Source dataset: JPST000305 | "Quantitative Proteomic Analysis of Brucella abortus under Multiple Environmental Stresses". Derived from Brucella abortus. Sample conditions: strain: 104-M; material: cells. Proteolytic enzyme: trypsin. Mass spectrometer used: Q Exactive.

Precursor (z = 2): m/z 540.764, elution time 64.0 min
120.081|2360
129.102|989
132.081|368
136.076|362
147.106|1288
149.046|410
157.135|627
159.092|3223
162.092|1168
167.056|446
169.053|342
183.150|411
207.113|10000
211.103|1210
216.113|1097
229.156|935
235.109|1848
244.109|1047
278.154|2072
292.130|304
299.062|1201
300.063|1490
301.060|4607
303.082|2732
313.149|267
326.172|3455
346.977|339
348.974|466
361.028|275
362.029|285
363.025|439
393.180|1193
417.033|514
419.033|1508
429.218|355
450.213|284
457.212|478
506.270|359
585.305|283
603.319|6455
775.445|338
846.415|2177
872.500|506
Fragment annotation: y2+ = 278.154, y3+ = 393.180, y4+ = 506.270, y5+ = 603.319, y7+ = 846.415, b2+ = 235.109, b3+ = 292.130, y1-H2O+ = 129.102, y5-H2O+ = 585.305, a2+ = 207.113, internal GW-CO = 216.113, internal GW = 244.109, internal PLD = 326.172, internal PLDM = 457.212, imm. F = 120.081, imm. W = 159.092
Interpretation: SFGWPLDMK
P(correct): 99%
Cleavages seen: 6 of 8
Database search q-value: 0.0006
Protein match: Electron transfer flavoprotein-ubiquinone oxidoreductase (BruAb1_0640, Q57EB9)
Location: 238-246
Protein's organism: Brucella abortus
Observed mass: 1079.513 Da
Cleavage: one end was not made by the enzyme
Stretches of unproven order: S1-F2, M8-K9